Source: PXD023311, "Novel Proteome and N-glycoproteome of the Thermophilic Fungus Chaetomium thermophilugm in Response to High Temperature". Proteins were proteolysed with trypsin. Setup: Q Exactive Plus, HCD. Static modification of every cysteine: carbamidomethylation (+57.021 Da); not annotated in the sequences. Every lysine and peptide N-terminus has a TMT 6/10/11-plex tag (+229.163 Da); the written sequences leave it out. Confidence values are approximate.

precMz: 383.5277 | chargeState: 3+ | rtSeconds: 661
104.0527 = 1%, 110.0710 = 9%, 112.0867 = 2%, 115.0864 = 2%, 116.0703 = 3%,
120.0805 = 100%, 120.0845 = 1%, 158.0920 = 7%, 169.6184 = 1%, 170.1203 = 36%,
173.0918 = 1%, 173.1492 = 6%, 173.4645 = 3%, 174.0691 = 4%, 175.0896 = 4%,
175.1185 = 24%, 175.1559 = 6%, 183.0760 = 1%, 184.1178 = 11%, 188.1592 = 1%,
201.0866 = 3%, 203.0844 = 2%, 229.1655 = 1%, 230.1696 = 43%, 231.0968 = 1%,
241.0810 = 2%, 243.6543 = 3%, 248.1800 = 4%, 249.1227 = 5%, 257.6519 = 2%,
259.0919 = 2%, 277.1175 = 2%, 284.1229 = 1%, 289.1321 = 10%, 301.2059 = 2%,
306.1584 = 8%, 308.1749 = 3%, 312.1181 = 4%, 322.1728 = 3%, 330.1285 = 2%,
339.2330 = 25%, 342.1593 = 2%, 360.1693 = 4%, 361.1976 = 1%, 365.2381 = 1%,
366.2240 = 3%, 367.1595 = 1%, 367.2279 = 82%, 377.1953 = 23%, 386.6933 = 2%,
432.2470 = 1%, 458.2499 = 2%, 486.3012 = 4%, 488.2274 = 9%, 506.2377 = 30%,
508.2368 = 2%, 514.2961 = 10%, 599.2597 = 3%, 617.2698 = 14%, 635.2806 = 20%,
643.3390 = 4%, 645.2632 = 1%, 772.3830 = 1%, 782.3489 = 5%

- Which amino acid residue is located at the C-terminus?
  Arginine (R).

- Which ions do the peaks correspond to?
  y1 (175.1185), y2 (306.1584), y3 (377.1953), y4 (506.2377), y5 (635.2806), y6 (782.3489), b1 (367.2279), b1++ (184.1178), b2 (514.2961), b2++ (257.6519), b3 (643.3390), b3++ (322.1728), b4 (772.3830), b4++ (386.6933), y1-NH3 (158.0920), y2-NH3 (289.1321), y3-NH3 (360.1693), y4-H2O (488.2274), y5-H2O (617.2698), a1 (339.2330), a2 (486.3012), int. EA-CO (173.0918), int. AM-CO (175.0896), int. EA-H2O (183.0760), int. EA (201.0866), int. AM (203.0844), int. EE-CO (231.0968), int. EE-H2O (241.0810), int. FE-CO (249.1227), int. EE (259.0919), int. FE (277.1175), int. EEA-H2O (312.1181), int. EEA (330.1285), imm M (104.0527), imm H (110.0710), imm R-NH3 (112.0867), imm F (120.0805), whole tag (230.1696)

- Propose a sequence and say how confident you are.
  1. HFEEAMR, probability 0.99

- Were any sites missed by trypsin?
  None were missed.

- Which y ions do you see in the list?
  y1, y2, y3, y4, y5 and y6.